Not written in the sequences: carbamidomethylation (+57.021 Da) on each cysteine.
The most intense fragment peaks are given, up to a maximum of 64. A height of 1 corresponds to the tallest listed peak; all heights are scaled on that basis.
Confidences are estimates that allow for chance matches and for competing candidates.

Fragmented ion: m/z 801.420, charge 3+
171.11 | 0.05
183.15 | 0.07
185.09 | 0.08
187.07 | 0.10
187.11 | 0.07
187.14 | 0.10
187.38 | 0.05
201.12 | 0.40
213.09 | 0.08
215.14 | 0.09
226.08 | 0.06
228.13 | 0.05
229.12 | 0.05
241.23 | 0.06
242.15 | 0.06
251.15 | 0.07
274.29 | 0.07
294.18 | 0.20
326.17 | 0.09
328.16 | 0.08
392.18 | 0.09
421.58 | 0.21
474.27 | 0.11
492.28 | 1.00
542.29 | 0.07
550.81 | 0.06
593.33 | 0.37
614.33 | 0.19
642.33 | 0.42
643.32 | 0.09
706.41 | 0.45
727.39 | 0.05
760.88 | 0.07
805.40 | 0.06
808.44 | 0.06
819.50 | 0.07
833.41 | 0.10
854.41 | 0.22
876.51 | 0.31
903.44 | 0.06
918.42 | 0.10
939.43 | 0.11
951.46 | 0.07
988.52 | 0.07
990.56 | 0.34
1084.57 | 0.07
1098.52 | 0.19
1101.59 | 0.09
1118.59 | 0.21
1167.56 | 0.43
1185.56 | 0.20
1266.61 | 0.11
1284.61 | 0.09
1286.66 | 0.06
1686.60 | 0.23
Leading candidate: DIYLHPDPFSVQNGLLTPTFK, confident, 99%
Modifications: none
Calculated monoisotopic mass: 2401.2318 Da
Bond coverage: 15 of 20
Residues whose order the peaks leave open: D1-I2, L4-H5, P6-D7, P18-T19, F20-K21
Assignments: int(GL) = 171.11; int(PD-CO) = 185.09; int(SV) = 187.11; int(LT-CO) = 187.14; a2 = 201.12; int(PD) = 213.09; int(LT) = 215.14; int(VQ) = 228.13; b2 = 229.12; int(LH) = 251.15; y2 = 294.18; b3 = 392.18; y4-H2O = 474.27; y4 = 492.28; y10-H2O++ = 550.81; y5 = 593.33; a5 = 614.33; b5 = 642.33; y6 = 706.41; y7 = 819.50; b7 = 854.41; y8 = 876.51; b8 = 951.46; y9 = 990.56; b9 = 1098.52; y10-NH3 = 1101.59; b10-H2O = 1167.56; b10 = 1185.56; b11-H2O = 1266.61; b11 = 1284.61

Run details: In terms of species, the sample is from Drosophila melanogaster. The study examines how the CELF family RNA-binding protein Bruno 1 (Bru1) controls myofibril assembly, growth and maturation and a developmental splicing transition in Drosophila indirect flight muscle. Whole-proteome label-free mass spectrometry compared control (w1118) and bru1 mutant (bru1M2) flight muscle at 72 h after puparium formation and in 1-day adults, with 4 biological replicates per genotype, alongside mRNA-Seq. The sample: material: flight muscle. The proteins were cleaved with trypsin. Fragmentation by HCD; spectra measured on Q Exactive HF.